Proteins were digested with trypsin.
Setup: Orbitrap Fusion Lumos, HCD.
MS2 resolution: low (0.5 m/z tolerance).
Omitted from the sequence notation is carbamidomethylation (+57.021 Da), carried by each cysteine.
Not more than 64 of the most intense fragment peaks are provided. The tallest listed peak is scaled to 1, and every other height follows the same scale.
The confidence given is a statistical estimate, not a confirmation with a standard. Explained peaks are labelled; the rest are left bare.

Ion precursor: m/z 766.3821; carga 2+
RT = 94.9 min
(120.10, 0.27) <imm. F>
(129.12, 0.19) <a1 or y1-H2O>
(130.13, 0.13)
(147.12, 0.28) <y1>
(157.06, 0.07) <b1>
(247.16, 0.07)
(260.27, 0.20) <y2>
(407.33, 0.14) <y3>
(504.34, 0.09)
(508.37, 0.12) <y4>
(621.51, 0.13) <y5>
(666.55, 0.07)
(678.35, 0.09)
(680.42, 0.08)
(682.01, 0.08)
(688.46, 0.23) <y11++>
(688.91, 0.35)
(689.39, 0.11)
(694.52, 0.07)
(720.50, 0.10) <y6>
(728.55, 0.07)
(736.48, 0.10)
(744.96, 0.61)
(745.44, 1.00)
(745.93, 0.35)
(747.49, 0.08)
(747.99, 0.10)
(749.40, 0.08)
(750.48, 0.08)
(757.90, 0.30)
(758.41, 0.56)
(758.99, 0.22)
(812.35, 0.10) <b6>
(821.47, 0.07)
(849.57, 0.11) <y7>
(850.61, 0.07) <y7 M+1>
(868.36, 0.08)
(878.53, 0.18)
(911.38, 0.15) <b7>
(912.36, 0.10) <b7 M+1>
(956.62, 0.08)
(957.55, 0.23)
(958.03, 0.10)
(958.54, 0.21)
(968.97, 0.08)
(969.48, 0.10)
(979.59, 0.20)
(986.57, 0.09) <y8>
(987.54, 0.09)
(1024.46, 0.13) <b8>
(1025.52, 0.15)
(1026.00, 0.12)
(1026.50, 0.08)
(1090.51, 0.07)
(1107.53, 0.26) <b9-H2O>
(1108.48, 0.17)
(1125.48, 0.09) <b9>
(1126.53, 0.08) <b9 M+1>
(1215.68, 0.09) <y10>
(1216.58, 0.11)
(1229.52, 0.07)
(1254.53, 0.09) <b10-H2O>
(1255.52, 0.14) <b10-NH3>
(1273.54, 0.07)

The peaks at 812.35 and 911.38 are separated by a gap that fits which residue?
A residue mass of 99.07, that of valine (V), matches the observed gap of 99.03.

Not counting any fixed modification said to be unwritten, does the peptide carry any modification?
Modified: yes (carbamylation on the N-terminus).

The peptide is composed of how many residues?
12 residues.

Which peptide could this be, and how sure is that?
(carb)-LCNDHEVLTFIK (strong)

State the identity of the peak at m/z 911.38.
The peak at m/z 911.38 comes from b7, that is, the first 7 residues (LCNDHEV), charge 1+.